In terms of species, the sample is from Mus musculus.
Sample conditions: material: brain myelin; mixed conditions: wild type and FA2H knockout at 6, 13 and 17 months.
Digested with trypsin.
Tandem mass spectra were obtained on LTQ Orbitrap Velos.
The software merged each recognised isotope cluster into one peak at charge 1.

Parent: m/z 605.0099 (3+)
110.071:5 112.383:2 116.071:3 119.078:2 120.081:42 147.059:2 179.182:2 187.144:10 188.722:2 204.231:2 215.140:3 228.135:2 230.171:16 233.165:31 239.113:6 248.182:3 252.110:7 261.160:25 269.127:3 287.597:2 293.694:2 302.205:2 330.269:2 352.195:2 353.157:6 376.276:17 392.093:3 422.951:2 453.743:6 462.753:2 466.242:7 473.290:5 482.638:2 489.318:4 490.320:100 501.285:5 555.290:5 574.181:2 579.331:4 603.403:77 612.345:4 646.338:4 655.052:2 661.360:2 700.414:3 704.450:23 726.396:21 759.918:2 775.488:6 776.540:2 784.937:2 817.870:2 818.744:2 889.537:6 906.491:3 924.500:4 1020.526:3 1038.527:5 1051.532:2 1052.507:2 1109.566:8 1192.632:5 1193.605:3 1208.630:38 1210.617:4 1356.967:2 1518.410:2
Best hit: FLITHNPTNATLNK[TMT6plex]
Certainty: 99%
Next best: none
Calculated monoisotopic mass: 1812.0097 Da
Precursor mass error: -1.0 ppm
Bond coverage: 9 of 13
Marked peaks: y_2 (490.320), y_3 (603.403), imm(F) (120.081), a_2 (233.165), b_2 (261.160), y_4 (704.450), b_6 (726.396), y_1 (376.276), intact tag (230.171), internal IT-CO (187.144), b_10 (1109.566), internal HN (252.110), internal ITHN (466.242), internal TH (239.113), y_6 (889.537), y_5 (775.488), internal THN (353.157), b_8-H2O 2+ (453.743), imm(H) (110.071), y_2-NH3 (473.290), b_9 (1038.527), b_10 2+ (555.290), b_8 (924.500), b_11 (1210.617), b_5 (612.345), internal IT (215.140), b_11-NH3 (1193.605), b_9-H2O (1020.526), b_8-H2O (906.491), y_3 2+ (302.205), b_8 2+ (462.753), internal LN (228.135), y_10-NH3 2+ (661.360), y_3-NH3 2+ (293.694)